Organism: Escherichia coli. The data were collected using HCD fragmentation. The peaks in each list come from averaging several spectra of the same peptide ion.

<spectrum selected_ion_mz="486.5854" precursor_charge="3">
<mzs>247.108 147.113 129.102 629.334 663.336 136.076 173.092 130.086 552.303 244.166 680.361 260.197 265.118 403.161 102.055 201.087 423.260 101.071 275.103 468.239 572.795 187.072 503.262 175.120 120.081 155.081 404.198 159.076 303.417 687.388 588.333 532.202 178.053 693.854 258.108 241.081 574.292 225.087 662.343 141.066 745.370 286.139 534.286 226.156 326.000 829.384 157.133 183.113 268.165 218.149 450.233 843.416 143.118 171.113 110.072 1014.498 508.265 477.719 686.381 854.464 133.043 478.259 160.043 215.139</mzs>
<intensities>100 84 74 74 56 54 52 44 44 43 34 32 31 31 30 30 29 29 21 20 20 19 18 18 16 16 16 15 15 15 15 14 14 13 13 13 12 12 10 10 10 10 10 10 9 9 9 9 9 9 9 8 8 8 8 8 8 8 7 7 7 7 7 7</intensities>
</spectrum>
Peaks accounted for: 147.11 y1, 244.17 y2, 404.20 y3, 503.26 y4, 508.27 y8(2+), 572.80 y9(2+), 629.33 y10(2+), 693.85 y11(2+), 201.09 b2, 129.10 y1-H2O, 130.09 y1-NH3, 226.16 y2-H2O, 173.09 a2, 102.06 immonium E, 133.04 immonium C(cam)
Shortlist:
* AELERNLEVC(cam)PK: confident, 99%
Modified residues: carbamidomethylation on C10 | Theoretical neutral mass: 1456.7344 Da | Share of listed intensity explained: 37% | Species: Escherichia coli | Order not fixed by the main ion series: R5-E8